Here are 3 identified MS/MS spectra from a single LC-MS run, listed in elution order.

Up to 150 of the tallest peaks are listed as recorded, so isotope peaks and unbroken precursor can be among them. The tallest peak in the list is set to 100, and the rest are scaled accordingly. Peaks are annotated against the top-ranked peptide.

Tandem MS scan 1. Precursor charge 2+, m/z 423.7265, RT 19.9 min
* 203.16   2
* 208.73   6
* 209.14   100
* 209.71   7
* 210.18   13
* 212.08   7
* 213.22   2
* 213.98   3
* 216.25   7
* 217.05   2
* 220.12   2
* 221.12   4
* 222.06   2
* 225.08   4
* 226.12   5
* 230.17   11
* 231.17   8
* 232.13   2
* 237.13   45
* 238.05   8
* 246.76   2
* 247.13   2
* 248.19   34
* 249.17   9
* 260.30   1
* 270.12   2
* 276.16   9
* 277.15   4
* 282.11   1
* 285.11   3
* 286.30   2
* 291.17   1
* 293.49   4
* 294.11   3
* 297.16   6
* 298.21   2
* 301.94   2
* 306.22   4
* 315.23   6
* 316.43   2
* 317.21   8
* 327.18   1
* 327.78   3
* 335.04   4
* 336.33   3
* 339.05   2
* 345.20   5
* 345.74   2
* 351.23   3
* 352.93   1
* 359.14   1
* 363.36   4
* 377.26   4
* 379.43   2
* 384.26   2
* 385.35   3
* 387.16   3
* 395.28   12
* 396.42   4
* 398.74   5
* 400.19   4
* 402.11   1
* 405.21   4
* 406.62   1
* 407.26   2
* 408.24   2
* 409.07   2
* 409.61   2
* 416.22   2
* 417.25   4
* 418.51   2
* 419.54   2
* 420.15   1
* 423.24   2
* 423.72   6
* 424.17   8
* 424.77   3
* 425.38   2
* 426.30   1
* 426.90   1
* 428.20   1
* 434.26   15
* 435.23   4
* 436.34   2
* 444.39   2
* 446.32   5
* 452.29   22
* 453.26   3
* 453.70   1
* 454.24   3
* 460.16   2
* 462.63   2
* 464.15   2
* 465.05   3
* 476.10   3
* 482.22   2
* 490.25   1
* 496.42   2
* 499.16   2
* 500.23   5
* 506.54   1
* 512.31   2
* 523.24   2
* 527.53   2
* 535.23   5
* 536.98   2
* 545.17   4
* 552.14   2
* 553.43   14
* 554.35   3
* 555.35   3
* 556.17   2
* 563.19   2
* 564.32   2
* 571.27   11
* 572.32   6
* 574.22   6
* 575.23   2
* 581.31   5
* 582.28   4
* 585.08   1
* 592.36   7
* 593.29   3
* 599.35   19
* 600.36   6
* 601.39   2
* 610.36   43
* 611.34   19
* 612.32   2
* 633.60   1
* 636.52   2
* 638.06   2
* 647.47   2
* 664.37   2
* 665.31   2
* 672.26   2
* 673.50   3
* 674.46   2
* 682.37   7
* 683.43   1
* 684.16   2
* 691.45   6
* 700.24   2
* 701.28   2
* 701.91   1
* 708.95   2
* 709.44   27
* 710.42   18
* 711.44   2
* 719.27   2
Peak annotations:
248.19 → y2 +TK
395.28 → y3 +F
553.43 → y5 +GT
610.36 → y6 +G
709.44 → y7 +V
237.13 → b2 +HV
294.11 → b3 +G
351.23 → b4 +G
452.29 → b5 +T
599.35 → b6 +F
230.17 → y2-18
592.36 → y6-18
691.45 → y7-18
276.16 → b3-18
434.26 → b5-18
581.31 → b6-18
682.37 → b7-18
209.14 → a2
396.42 → y3 iso1
435.23 → b5-18 iso1
453.26 → b5 iso1
554.35 → y5 iso1
600.36 → b6 iso1
611.34 → y6 iso1
683.43 → b7-18 iso1
Peptide: HVGGTFTK
Probability correct: 0.99
Intensity explained: 52%

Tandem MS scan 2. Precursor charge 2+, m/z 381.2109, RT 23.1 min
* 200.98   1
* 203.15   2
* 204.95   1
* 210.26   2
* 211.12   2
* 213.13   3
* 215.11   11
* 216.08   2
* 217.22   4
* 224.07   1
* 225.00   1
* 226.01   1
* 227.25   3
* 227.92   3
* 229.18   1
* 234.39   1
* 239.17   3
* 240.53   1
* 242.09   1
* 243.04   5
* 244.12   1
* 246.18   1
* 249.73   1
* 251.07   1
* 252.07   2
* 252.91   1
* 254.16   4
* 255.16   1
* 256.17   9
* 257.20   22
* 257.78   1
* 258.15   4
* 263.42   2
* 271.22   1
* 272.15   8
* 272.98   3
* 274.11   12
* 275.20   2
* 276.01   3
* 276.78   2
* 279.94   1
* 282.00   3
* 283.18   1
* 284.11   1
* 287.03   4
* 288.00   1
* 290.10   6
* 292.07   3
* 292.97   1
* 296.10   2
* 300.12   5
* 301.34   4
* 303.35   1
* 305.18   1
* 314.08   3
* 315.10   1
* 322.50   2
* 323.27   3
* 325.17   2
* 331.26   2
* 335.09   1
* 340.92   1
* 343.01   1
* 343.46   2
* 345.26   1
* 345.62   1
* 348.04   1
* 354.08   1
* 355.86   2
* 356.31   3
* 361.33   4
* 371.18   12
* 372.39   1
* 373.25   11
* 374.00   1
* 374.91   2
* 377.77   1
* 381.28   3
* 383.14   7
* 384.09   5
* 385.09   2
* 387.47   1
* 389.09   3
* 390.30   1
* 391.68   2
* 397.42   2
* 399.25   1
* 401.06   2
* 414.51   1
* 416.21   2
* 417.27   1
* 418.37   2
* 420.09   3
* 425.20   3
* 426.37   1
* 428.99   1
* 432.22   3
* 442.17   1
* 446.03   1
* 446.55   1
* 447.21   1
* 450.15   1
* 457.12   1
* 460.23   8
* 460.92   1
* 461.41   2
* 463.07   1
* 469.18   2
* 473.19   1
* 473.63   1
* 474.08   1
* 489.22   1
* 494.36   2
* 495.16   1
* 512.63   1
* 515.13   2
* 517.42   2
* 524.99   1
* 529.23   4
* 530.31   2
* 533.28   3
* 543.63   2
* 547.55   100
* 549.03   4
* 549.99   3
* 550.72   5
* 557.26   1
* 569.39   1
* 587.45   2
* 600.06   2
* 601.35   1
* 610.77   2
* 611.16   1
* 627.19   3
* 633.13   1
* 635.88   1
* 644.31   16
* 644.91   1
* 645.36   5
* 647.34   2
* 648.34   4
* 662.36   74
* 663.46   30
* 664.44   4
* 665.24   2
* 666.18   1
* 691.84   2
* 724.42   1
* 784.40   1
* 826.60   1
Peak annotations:
373.25 → y3 +VVR
460.23 → y4 +S
547.55 → y5 +S
662.36 → y6 +D
215.11 → b2 +VD
389.09 → b4 +SS
256.17 → y2-18
257.20 → y2-17
644.31 → y6-18
371.18 → b4-18
274.11 → a3 or y2
663.46 → y6 iso1
Peptide: VDSSVVR
Probability correct: 0.99
Intensity explained: 52%

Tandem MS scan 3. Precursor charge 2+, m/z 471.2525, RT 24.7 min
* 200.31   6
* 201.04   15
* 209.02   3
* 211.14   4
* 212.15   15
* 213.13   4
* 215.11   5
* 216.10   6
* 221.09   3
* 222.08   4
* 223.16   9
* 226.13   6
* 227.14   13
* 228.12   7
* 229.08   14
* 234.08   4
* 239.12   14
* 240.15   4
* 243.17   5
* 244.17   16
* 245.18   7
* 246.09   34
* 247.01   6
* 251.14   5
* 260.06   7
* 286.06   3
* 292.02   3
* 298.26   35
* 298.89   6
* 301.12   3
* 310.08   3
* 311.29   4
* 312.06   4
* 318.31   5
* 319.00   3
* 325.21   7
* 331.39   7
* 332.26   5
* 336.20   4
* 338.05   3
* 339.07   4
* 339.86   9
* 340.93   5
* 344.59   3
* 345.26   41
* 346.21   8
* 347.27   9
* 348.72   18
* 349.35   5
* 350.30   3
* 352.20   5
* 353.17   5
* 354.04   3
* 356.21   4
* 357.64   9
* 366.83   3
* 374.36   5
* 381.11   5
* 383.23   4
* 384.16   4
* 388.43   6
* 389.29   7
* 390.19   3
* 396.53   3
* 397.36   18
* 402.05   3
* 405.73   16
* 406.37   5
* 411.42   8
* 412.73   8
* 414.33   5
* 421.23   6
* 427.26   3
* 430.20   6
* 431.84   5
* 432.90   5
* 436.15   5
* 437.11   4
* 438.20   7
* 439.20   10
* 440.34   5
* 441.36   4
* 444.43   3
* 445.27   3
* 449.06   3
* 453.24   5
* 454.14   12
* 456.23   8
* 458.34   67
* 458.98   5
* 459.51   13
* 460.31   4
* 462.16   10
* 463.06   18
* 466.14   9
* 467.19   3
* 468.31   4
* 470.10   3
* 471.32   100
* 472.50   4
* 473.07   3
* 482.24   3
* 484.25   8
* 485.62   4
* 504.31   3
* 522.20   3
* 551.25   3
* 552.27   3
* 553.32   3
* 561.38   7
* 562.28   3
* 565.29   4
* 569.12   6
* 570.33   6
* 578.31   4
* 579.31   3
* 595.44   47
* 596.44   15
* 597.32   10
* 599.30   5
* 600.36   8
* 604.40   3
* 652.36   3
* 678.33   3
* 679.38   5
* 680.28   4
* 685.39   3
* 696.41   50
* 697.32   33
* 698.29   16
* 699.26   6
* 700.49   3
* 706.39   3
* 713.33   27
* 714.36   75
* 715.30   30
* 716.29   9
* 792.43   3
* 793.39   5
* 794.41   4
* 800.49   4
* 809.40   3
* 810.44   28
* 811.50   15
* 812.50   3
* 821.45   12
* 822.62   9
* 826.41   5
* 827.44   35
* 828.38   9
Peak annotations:
345.26 → y3 +VAR
458.34 → y4 +I
595.44 → y5 +H
298.26 → y5^2+
696.41 → y6 +T
810.44 → y7 +N
405.73 → y7^2+
347.27 → b3 +MNT
484.25 → b4 +H
792.43 → y7-18
229.08 → b2-17
466.14 → b4-18
246.09 → b2 or y2
348.72 → y6^2+ or b6^2+
596.44 → y5 iso1
811.50 → y7 iso1
Peptide: MNTHIVAR
Probability correct: 0.99
Intensity explained: 29%

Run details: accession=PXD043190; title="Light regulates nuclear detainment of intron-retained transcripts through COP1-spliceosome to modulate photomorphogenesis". Source organism: Arabidopsis thaliana. Sample details: genotype: DCS6 overexpression (YFP tag); treatment: immunoprecipitation bait DCS6 (YFP tag). Proteolysis was carried out with trypsin. Fragmentation was carried out by HCD, with Orbitrap Fusion as the instrument. Fragments were measured at unit resolution, so match them within 0.5 m/z.